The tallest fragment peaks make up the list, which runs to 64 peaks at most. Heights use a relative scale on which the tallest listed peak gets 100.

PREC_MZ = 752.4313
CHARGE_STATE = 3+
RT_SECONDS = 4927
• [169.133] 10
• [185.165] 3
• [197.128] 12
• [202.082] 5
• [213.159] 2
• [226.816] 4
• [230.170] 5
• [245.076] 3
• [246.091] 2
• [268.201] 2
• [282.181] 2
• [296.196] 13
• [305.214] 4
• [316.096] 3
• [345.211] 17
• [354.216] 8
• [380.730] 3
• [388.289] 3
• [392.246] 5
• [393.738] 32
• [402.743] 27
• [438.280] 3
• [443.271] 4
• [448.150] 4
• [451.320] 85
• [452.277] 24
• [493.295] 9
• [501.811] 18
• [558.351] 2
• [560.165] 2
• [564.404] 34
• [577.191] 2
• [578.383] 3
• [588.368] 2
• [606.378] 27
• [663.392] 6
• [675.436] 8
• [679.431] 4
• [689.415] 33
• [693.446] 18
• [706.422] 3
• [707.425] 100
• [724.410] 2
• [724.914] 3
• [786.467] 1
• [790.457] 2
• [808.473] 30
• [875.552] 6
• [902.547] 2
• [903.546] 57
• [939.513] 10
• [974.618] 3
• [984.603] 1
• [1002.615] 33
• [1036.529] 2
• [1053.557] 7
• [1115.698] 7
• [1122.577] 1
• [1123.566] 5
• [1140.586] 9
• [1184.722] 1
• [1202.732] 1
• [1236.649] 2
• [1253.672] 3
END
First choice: [+304.2071]-STLTPVVISNMDEIK[+304.2071] (high)
Modified residues: a TMTpro tag on the N-terminus and a TMTpro tag on K15
Chemical formula: C87[13C]14H173N19[15N]4O31S
Monoisotopic mass: 2254.2740 Da
Precursor mass error: -0.8 ppm
Explained intensity: 76%
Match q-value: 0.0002
Peak identities:
169.13,internal PV-CO
185.17,internal VI-CO
197.13,internal PV
202.08,internal SN
213.16,internal VI
245.08,internal DE
246.09,internal NM
296.20,internal PVV
305.21,intact tag
392.25,b1
448.15,internal SNMD
451.32,y1
493.30,b2
564.40,y2
578.38,a3
588.37,b3-H2O
606.38,b3
675.44,y3-H2O
679.43,a4
689.42,b4-H2O
693.45,y3
707.43,b4
786.47,b5-H2O
790.46,y4-H2O
808.47,y4
875.55,a6
903.55,b6
939.51,y5
974.62,a7
984.60,b7-H2O
1002.62,b7
1036.53,y6-NH3
1053.56,y6
1115.70,b8
1122.58,y7-H2O
1123.57,y7-NH3
1140.59,y7
1184.72,b9-H2O
1202.73,b9
1236.65,y8-NH3
1253.67,y8

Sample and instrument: For digestion, trypsin was used. MS/MS acquired on Orbitrap Fusion Lumos.